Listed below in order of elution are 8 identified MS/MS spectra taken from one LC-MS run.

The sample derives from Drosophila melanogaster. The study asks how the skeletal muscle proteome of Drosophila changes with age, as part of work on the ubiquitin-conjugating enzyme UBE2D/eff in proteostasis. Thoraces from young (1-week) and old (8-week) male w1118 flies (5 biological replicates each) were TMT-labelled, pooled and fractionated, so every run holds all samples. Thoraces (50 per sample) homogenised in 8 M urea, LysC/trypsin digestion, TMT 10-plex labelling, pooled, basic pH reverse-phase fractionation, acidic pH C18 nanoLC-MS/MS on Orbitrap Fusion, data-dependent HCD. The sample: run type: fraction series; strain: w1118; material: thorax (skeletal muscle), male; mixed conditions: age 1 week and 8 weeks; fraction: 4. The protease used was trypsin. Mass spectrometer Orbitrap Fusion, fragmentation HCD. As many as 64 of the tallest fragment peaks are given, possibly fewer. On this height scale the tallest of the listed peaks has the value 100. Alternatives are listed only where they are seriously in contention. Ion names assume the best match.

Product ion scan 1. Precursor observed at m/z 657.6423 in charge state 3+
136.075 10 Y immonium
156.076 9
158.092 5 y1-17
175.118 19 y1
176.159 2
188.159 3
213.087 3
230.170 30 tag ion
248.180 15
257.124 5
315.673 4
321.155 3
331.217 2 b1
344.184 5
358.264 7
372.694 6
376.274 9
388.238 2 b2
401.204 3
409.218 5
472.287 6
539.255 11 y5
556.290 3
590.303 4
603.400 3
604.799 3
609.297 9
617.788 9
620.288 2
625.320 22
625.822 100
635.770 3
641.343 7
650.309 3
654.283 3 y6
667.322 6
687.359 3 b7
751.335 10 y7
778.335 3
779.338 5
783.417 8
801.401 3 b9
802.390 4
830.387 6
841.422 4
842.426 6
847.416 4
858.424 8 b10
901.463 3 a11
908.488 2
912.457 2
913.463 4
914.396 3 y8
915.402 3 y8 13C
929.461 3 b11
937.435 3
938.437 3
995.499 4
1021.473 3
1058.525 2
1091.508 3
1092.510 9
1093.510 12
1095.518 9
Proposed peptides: {"(+229.16)-TGAGGGGGGGAQYPDGYSGR": "99%"}
Theoretical neutral mass: 1969.9081 Da

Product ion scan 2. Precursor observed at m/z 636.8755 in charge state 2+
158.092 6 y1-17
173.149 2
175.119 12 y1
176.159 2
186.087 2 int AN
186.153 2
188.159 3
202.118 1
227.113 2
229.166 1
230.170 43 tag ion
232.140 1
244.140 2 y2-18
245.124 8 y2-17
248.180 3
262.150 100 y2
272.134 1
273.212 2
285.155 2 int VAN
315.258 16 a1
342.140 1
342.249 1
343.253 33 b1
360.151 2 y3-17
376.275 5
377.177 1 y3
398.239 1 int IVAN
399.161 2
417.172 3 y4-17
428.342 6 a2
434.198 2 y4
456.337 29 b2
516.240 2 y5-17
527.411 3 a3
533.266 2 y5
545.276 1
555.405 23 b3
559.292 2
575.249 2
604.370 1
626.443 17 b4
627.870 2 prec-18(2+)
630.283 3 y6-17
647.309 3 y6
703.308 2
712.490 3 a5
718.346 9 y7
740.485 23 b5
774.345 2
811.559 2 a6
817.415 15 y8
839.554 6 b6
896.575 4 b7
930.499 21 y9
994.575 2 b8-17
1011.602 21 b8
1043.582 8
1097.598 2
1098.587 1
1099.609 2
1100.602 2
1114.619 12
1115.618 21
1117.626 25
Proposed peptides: {"(+229.16)-LIVANVGDSR": "99%"}
Theoretical neutral mass: 1271.7400 Da

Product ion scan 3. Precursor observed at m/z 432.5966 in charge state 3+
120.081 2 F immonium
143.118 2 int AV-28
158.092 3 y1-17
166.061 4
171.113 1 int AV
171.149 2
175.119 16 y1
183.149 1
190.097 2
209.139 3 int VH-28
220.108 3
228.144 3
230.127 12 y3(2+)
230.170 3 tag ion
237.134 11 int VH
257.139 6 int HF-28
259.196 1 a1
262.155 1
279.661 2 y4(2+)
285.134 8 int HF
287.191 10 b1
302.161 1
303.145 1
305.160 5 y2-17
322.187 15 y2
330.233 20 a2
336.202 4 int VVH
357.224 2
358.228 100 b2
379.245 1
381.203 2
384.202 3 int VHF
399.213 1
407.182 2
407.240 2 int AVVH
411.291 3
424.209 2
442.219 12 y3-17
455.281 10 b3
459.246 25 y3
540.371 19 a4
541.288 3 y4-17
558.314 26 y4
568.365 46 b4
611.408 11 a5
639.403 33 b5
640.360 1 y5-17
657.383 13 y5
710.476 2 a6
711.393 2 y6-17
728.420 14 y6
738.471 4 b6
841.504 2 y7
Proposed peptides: {"(+229.16)-GAPLAVVHFR": "99%"}
Theoretical neutral mass: 1294.7713 Da

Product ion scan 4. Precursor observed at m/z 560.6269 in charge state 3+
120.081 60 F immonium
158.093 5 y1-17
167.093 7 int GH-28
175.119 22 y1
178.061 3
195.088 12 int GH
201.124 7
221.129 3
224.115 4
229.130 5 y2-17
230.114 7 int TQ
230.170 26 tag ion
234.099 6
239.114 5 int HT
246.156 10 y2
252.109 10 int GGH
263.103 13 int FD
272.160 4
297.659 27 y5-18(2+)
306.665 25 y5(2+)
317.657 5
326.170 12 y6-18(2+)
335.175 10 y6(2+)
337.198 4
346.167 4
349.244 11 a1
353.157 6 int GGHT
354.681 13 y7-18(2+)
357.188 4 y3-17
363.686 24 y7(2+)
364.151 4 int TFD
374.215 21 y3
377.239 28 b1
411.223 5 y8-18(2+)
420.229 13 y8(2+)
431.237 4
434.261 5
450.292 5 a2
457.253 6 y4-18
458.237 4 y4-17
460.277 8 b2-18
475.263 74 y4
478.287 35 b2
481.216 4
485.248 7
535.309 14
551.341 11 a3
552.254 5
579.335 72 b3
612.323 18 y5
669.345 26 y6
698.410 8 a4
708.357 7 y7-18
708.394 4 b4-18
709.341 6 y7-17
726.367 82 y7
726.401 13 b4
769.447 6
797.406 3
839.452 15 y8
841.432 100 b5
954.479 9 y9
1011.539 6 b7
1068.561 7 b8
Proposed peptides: {"(+229.16)-FTTFDLGGHTQAR": "99%"}
Theoretical neutral mass: 1678.8630 Da

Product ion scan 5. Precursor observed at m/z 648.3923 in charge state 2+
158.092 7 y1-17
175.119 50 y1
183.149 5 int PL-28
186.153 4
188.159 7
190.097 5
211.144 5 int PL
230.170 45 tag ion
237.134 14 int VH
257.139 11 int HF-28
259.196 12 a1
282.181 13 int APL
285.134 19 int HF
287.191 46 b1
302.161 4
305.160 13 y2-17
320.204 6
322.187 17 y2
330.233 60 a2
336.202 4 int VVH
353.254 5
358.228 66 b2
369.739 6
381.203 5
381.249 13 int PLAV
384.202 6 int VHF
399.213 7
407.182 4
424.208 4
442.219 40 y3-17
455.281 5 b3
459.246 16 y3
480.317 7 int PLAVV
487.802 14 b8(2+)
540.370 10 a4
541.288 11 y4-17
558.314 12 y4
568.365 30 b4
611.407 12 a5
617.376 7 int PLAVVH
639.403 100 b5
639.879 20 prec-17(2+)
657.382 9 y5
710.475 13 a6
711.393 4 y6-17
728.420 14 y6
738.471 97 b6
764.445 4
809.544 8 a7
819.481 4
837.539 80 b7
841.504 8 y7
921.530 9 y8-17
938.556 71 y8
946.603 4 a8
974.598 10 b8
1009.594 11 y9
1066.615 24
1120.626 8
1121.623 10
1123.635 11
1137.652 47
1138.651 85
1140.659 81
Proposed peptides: {"(+229.16)-GAPLAVVHFR": "99%"}
Theoretical neutral mass: 1294.7713 Da

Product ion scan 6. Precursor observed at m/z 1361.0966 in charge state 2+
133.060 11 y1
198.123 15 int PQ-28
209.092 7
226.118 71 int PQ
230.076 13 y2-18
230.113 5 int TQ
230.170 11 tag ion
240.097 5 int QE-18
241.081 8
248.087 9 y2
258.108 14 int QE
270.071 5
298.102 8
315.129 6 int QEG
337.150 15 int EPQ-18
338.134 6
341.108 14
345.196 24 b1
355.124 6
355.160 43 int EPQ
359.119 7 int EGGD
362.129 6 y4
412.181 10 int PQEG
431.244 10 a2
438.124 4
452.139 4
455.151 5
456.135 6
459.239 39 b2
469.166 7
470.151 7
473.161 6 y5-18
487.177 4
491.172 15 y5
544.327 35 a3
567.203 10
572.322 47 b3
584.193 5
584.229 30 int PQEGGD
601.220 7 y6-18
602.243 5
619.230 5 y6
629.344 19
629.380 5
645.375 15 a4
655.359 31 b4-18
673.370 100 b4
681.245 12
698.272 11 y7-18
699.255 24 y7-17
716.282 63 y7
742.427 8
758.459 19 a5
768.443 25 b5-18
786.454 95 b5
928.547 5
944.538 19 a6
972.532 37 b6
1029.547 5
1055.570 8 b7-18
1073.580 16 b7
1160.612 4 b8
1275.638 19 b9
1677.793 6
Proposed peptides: {"(+229.16)-DNLTLWTSDTQGDEAEPQEGGDN": "99%"}
Theoretical neutral mass: 2720.1888 Da

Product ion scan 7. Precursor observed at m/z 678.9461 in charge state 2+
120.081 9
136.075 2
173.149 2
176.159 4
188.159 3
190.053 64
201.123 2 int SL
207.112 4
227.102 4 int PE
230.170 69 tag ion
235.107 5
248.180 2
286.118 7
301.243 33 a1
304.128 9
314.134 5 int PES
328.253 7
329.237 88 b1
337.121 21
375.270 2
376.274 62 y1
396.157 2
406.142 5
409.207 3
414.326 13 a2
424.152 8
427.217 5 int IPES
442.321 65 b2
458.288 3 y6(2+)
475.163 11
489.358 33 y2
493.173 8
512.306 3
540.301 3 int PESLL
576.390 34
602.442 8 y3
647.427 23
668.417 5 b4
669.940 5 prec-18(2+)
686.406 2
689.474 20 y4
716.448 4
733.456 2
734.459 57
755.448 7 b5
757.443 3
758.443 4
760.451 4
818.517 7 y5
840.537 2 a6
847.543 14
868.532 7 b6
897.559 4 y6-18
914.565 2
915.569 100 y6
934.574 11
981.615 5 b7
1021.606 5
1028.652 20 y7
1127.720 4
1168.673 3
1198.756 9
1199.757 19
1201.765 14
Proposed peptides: {"(+229.16)-VIPESLLK(+229.16)": "99%"}
Theoretical neutral mass: 1355.8794 Da

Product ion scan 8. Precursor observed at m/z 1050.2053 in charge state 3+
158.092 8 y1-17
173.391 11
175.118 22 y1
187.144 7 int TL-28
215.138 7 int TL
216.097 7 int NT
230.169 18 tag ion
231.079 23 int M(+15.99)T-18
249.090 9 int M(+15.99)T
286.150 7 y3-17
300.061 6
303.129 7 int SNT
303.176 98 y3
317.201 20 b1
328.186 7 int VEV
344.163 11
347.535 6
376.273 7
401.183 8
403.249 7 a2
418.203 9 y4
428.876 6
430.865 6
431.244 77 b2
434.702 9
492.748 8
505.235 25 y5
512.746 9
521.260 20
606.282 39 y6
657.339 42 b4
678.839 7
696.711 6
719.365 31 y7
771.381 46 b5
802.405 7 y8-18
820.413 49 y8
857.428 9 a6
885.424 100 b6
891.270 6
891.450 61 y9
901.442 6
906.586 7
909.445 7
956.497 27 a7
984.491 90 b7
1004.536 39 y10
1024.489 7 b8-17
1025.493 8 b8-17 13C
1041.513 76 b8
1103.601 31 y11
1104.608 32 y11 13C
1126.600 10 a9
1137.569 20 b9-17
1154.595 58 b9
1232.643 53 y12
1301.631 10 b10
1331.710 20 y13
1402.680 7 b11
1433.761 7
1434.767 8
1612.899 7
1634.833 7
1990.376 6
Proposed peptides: {"(+229.16)-SNPENNVGLM(+15.99)TLSNTVEVLATLTSDAGR": "99%"}
Theoretical neutral mass: 3147.5921 Da